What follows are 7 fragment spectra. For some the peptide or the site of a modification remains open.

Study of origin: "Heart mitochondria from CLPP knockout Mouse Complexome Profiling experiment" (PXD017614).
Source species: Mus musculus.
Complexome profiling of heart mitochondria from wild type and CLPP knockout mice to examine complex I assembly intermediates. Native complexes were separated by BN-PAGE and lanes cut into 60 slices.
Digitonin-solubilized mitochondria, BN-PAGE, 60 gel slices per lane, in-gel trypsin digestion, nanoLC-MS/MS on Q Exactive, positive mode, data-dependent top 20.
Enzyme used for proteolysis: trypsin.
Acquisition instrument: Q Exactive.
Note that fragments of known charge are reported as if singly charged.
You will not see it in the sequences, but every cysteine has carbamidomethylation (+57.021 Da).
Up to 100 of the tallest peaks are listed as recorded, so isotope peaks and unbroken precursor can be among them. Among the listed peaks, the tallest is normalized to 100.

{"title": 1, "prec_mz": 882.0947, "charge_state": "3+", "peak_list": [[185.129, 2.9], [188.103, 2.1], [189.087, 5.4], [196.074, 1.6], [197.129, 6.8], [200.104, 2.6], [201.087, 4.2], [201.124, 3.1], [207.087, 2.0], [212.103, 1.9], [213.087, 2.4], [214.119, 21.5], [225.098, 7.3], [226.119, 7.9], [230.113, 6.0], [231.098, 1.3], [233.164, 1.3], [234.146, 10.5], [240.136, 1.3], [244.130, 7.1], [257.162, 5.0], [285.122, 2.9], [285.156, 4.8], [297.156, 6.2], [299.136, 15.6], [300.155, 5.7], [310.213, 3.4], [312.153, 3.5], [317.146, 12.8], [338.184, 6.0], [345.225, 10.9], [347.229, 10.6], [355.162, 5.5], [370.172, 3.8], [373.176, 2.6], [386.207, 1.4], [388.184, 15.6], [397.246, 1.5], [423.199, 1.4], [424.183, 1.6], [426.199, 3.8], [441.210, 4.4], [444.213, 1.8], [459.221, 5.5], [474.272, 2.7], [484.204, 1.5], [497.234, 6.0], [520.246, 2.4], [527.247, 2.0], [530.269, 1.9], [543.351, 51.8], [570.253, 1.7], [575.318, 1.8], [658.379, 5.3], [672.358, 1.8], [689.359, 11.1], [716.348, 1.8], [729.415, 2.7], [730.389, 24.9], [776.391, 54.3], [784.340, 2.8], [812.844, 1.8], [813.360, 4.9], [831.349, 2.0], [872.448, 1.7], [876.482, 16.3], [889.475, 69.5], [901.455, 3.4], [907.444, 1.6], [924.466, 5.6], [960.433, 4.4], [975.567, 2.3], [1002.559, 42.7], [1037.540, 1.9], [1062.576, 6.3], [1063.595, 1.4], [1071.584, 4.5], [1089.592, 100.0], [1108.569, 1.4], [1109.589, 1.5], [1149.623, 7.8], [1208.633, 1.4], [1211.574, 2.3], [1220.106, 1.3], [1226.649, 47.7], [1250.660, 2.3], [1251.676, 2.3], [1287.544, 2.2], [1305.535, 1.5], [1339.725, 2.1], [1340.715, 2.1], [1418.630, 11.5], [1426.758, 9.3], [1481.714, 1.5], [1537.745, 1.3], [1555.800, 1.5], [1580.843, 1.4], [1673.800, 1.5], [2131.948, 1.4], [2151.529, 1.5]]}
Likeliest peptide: STQAAEDKEEESLHSIISNTEAVR
Chance of being right: 0.99
Monoisotopic mass: 2643.2624 Da; Error: -0.0 ppm; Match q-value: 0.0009; Source protein: Heat shock protein 75 kDa, mitochondrial (Trap1, Q9CQN1); Location: 61-84; Species: Mus musculus; Observed mass: 2643.262 Da
Assignments: [(345.23, "y3"), (474.27, "y4"), (575.32, "y5"), (689.36, "y6"), (776.39, "y7"), (889.48, "y8"), (1002.56, "y9"), (1089.59, "y10"), (1226.65, "y11"), (1339.73, "y12"), (1426.76, "y13"), (1555.80, "y14"), (907.44, "y16++"), (189.09, "b2"), (317.15, "b3"), (388.18, "b4"), (459.22, "b5"), (960.43, "b9"), (1305.54, "b12"), (1418.63, "b13"), (257.16, "y2-NH3"), (872.45, "y8-NH3"), (1071.58, "y10-H2O"), (1208.63, "y11-H2O"), (299.14, "b3-H2O"), (370.17, "b4-H2O"), (441.21, "b5-H2O"), (570.25, "b6-H2O"), (1287.54, "b12-H2O"), (200.10, "internal-QA"), (201.09, "internal-AE"), (201.12, "internal-SL"), (207.09, "internal-HS-H2O"), (212.10, "internal-TQ-H2O"), (213.09, "internal-TE-H2O"), (225.10, "internal-HS"), (230.11, "internal-TQ"), (231.10, "internal-TE"), (244.13, "internal-DK"), (300.16, "internal-EAV"), (338.18, "internal-SLH")]

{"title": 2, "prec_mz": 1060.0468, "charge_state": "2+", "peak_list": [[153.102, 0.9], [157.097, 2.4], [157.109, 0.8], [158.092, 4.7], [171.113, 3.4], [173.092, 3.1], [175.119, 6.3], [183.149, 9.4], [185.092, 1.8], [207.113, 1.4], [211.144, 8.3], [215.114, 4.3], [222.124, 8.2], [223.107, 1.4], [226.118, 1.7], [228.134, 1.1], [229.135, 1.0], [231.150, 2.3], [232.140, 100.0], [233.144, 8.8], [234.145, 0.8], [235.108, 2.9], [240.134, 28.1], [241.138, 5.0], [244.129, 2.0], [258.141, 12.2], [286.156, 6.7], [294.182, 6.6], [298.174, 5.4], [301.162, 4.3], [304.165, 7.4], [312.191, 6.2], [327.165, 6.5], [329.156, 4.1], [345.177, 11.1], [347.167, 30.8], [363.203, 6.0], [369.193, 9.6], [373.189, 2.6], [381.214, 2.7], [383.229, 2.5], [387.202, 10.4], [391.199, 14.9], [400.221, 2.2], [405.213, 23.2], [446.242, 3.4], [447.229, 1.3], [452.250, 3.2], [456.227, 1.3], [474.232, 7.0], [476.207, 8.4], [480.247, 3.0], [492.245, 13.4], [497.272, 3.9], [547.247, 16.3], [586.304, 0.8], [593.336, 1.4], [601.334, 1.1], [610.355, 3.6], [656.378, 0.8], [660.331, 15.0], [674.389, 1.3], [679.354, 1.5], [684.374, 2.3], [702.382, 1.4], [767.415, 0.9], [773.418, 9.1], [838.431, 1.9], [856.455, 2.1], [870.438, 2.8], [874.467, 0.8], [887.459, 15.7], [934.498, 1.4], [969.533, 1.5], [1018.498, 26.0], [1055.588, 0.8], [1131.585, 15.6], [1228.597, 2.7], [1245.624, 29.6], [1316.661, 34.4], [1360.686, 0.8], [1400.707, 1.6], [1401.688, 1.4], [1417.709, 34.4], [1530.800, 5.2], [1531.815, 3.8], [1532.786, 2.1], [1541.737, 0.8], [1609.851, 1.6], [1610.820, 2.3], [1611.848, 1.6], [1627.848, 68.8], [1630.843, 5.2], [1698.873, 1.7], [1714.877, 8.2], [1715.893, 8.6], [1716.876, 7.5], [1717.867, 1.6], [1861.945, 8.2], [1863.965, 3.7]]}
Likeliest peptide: EKFSPLTANLMNLLAEN[Deamidated]GR
Chance of being right: 0.99
Monoisotopic mass: 2118.0779 Da; Error: +0.5 ppm; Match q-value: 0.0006; Source protein: ATP synthase peripheral stalk subunit OSCP, mitochondrial (Atp5po, Q9DB20); Location: 99-117; Species: Mus musculus; Observed mass: 2118.079 Da
Assignments: [(175.12, "y1"), (232.14, "y2"), (347.17, "y3"), (476.21, "y4"), (547.25, "y5"), (660.33, "y6"), (773.42, "y7"), (887.46, "y8"), (1018.50, "y9"), (1131.59, "y10"), (1245.62, "y11"), (1316.66, "y12"), (1417.71, "y13"), (1530.80, "y14"), (1627.85, "y15"), (1714.88, "y16"), (1861.95, "y17"), (258.14, "b2"), (405.21, "b3"), (492.25, "b4"), (702.38, "b6"), (874.47, "b8"), (157.11, "y1-H2O"), (158.09, "y1-NH3"), (215.11, "y2-NH3"), (329.16, "y3-H2O"), (870.44, "y8-NH3"), (1228.60, "y11-NH3"), (1609.85, "y15-H2O"), (1610.82, "y15-NH3"), (240.13, "b2-H2O"), (387.20, "b3-H2O"), (474.23, "b4-H2O"), (684.37, "b6-H2O"), (856.46, "b8-H2O"), (674.39, "a6"), (157.10, "internal-SP-CO"), (173.09, "internal-TA"), (183.15, "internal-PL-CO"), (185.09, "internal-SP"), (207.11, "internal-FS-CO"), (211.14, "internal-PL"), (228.13, "internal-NL"), (235.11, "internal-FS"), (294.18, "internal-PLT-H2O"), (298.17, "internal-SPL"), (312.19, "internal-PLT"), (363.20, "internal-KFS"), (383.23, "internal-PLTA"), (400.22, "internal-LTAN"), (497.27, "internal-PLTAN"), (610.36, "internal-PLTANL"), (233.14, "y2 iso1"), (234.15, "y2 iso2"), (241.14, "b2-H2O iso1"), (1531.82, "y14 iso1"), (1715.89, "y16 iso1")]

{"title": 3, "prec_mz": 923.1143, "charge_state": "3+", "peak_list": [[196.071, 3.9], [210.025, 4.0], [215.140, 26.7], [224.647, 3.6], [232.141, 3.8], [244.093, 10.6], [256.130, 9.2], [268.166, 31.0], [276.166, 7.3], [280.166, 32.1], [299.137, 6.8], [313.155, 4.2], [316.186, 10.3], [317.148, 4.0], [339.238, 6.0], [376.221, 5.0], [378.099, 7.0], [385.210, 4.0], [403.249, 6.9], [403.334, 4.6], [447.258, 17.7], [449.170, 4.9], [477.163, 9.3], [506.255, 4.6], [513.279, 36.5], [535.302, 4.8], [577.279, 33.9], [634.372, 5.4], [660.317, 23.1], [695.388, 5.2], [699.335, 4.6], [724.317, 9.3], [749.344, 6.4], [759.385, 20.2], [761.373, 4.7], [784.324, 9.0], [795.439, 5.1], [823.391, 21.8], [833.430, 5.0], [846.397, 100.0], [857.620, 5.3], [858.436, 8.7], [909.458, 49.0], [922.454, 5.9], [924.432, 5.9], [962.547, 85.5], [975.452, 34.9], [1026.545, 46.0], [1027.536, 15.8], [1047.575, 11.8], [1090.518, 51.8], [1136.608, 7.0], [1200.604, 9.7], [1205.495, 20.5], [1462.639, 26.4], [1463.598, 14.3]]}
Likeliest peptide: LGQHVVGM[Oxidation]APLSVGSLDDEPGGETETR
Chance of being right: 0.90
Monoisotopic mass: 2766.3130 Da; Error: +2.9 ppm; Observed mass: 2766.321 Da
Assignments: [(276.17, "y2"), (506.26, "y4"), (749.34, "y7"), (846.40, "y8"), (975.45, "y9"), (1205.50, "y11"), (1462.64, "y14"), (535.30, "b5"), (634.37, "b6"), (909.46, "b9"), (244.09, "internal-GGE")]

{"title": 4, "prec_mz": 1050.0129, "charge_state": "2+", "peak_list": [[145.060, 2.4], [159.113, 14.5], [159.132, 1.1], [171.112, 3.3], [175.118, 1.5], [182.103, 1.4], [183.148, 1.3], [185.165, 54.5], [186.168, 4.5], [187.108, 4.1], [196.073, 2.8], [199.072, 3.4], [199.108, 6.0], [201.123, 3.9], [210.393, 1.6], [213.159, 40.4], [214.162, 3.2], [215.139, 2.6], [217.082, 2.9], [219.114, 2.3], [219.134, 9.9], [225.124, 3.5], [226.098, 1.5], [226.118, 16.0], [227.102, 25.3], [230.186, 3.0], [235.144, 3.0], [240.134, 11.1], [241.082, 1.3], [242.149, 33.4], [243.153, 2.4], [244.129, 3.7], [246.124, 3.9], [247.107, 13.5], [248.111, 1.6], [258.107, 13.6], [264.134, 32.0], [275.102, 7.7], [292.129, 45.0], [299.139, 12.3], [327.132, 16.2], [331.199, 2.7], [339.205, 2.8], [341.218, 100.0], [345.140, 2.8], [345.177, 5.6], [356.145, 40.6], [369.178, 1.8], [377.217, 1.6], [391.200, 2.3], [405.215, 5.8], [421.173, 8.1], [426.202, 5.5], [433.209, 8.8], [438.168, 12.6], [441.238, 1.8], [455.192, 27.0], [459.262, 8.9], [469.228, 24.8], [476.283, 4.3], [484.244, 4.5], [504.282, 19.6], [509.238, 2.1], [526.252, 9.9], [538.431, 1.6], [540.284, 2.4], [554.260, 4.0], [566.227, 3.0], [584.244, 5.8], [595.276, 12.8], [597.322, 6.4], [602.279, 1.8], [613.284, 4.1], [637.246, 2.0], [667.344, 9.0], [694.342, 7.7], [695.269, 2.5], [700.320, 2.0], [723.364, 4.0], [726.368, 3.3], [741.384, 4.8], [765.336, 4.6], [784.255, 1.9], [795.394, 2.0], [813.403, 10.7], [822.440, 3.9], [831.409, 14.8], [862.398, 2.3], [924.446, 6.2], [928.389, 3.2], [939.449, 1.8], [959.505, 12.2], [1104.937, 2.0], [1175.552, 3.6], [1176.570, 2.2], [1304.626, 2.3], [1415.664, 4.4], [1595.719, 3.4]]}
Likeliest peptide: VLQYYQESEKPEELGSVT
Chance of being right: 0.99
Monoisotopic mass: 2098.0106 Da; Error: +0.3 ppm; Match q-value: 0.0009; Source protein: Mitochondrial carrier homolog 2 (Mtch2, Q791V5); Location: 91-108; Species: Mus musculus; Observed mass: 2098.011 Da
Assignments: [(219.13, "y2"), (831.41, "y8"), (959.51, "y9"), (1304.63, "y12"), (213.16, "b2"), (341.22, "b3"), (504.28, "b4"), (667.34, "b5"), (924.45, "b7"), (201.12, "y2-H2O"), (345.18, "y4-H2O"), (813.40, "y8-H2O"), (1415.66, "y13-NH3"), (185.17, "a2"), (476.28, "a4"), (226.12, "internal-GSV-H2O"), (244.13, "internal-GSV"), (327.13, "internal-QES-H2O"), (345.14, "internal-QES"), (356.15, "internal-PEE"), (405.22, "internal-LQY"), (421.17, "internal-YQE"), (455.19, "internal-QYY"), (469.23, "internal-PEEL"), (484.24, "internal-EKPE"), (526.25, "internal-PEELG"), (613.28, "internal-PEELGS"), (186.17, "a2 iso1"), (214.16, "b2 iso1")]

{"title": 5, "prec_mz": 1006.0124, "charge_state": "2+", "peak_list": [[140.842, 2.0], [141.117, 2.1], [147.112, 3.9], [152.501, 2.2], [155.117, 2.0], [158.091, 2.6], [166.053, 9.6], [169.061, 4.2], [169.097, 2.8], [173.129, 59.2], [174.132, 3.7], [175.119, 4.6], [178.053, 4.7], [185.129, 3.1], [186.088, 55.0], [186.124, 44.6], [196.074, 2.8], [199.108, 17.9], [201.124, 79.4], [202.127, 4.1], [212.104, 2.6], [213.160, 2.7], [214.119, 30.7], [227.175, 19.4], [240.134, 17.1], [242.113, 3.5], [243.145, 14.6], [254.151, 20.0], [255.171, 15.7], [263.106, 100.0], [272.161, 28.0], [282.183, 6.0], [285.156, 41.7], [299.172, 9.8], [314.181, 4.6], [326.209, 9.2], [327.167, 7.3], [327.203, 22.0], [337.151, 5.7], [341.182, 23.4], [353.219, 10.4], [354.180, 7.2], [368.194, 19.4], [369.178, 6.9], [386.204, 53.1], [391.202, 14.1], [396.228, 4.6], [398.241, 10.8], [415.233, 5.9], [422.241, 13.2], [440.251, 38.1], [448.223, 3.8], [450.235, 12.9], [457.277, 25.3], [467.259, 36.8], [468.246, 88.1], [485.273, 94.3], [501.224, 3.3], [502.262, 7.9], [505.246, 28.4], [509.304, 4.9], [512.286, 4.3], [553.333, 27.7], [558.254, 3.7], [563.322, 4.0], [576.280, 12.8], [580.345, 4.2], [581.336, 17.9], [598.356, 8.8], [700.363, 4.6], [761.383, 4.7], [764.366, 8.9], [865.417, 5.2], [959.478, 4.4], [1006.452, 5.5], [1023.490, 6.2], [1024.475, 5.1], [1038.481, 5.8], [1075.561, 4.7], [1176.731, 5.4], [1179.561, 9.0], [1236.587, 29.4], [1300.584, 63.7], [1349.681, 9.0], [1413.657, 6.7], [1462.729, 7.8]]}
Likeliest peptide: SLANVILGGYGTTSTAGGKPM[Oxidation]
Chance of being right: 0.65
Other contenders: SLANVILGGYGTTSTAGGKP[Oxidation]M, 0.30
The peaks do not settle the modification site.
Source protein: NAD(P) transhydrogenase, mitochondrial (Nnt, Q61941); Location: 883-903; Species: Mus musculus; Observed mass: 2010.010 Da
Assignments for the first candidate: [(166.05, "y1"), (263.11, "y2"), (391.20, "y3"), (448.22, "y4"), (505.25, "y5"), (576.28, "y6"), (764.37, "y8"), (865.42, "y9"), (1300.58, "y14"), (1413.66, "y15"), (201.12, "b2"), (272.16, "b3"), (386.20, "b4"), (485.27, "b5"), (598.36, "b6"), (199.11, "y2-CH4SO"), (327.20, "y3-CH4SO"), (512.29, "y6-CH4SO"), (700.36, "y8-CH4SO"), (959.48, "y11-CH4SO"), (1179.56, "y13-CH4SO"), (1236.59, "y14-CH4SO"), (1349.68, "y15-CH4SO"), (254.15, "b3-H2O"), (368.19, "b4-H2O"), (369.18, "b4-NH3"), (467.26, "b5-H2O"), (468.25, "b5-NH3"), (580.35, "b6-H2O"), (581.34, "b6-NH3"), (173.13, "a2"), (457.28, "a5"), (158.09, "internal-AN-CO"), (185.13, "internal-LA"), (186.09, "internal-AN"), (186.12, "internal-GK"), (213.16, "internal-VI"), (214.12, "internal-NV"), (227.18, "internal-IL"), (243.15, "internal-GGK"), (285.16, "internal-ANV"), (299.17, "internal-LAN"), (314.18, "internal-AGGK"), (398.24, "internal-LANV"), (174.13, "a2 iso1"), (202.13, "b2 iso1")]

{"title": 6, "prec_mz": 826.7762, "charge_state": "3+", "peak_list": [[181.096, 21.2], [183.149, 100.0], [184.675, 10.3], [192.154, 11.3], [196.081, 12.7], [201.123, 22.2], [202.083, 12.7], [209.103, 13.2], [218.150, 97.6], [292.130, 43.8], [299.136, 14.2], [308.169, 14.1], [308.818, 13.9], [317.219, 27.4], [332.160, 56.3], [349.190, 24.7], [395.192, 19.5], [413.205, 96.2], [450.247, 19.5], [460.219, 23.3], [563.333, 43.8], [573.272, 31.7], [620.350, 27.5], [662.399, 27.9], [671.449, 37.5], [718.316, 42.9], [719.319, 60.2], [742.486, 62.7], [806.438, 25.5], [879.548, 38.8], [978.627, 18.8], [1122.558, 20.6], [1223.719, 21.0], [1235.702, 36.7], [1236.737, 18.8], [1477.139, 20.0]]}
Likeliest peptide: PAYQGSNPISDIWAVHALQIVAK
Chance of being right: 0.90
Monoisotopic mass: 2477.3067 Da; Error: +0.0 ppm; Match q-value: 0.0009; Source protein: Hydroxyacid-oxoacid transhydrogenase, mitochondrial (Adhfe1, Q8R0N6); Location: 268-290; Species: Mus musculus; Observed mass: 2477.307 Da
Assignments: [(218.15, "y2"), (317.22, "y3"), (671.45, "y6"), (742.49, "y7"), (879.55, "y8"), (978.63, "y9"), (332.16, "b3"), (460.22, "b4"), (718.32, "b7"), (201.12, "y2-NH3"), (202.08, "internal-SN"), (209.10, "internal-HA"), (292.13, "internal-YQ"), (299.14, "internal-SNP"), (413.21, "internal-PISD"), (450.25, "internal-HALQ")]

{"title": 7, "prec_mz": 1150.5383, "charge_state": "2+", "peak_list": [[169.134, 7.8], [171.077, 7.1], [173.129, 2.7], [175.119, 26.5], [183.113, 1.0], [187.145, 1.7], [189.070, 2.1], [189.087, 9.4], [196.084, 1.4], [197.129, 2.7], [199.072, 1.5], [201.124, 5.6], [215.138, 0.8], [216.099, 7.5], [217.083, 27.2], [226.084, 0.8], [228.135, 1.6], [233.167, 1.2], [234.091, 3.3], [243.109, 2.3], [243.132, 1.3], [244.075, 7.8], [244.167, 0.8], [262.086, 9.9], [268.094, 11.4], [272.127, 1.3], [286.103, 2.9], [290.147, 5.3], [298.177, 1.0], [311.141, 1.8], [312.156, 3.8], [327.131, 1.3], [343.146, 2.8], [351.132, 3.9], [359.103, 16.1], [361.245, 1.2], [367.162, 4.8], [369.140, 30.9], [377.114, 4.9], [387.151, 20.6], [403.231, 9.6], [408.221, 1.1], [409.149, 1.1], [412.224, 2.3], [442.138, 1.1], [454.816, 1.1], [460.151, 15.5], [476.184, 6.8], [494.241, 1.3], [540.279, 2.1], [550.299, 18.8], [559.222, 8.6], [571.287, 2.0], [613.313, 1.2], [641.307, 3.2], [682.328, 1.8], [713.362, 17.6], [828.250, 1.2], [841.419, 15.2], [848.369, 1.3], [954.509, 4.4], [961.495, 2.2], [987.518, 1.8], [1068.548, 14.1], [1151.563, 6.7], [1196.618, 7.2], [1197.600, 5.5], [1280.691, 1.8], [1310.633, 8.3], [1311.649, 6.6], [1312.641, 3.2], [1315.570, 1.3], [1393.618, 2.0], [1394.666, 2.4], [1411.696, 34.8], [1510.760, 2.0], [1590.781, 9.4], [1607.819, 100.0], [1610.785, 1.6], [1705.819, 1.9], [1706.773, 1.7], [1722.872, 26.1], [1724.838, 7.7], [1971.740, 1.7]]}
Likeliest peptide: DTCTVDPVTNQNLQYFLDR as its M+1 isotope
Chance of being right: 0.99
Monoisotopic mass: 2298.0587 Da; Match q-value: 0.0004; Source protein: [Pyruvate dehydrogenase (acetyl-transferring)] kinase isozyme 4, mitochondrial (Pdk4, O70571); Location: 143-161; Species: Mus musculus; Observed mass: 2299.062 Da (M+1 peak)
Assignments: [(175.12, "y1"), (290.15, "y2"), (403.23, "y3"), (550.30, "y4"), (713.36, "y5"), (841.42, "y6"), (954.51, "y7"), (1068.55, "y8"), (1196.62, "y9"), (1310.63, "y10"), (1411.70, "y11"), (1510.76, "y12"), (1607.82, "y13"), (217.08, "b2"), (377.11, "b3"), (1394.67, "y11-NH3"), (1590.78, "y13-NH3"), (1705.82, "y14-NH3"), (199.07, "b2-H2O"), (359.10, "b3-H2O"), (460.15, "b4-H2O"), (559.22, "b5-H2O"), (189.09, "a2"), (169.13, "internal-PV-CO"), (173.13, "internal-TV-CO"), (183.11, "internal-TV-H2O"), (197.13, "internal-PV"), (201.12, "internal-TV"), (216.10, "internal-TN"), (228.14, "internal-NL"), (234.09, "internal-TC-CO"), (243.11, "internal-NQ"), (244.08, "internal-TC-H2O"), (262.09, "internal-TC"), (298.18, "internal-PVT"), (311.14, "internal-YF"), (312.16, "internal-VDP"), (476.18, "internal-CTVD"), (540.28, "internal-PVTNQ")]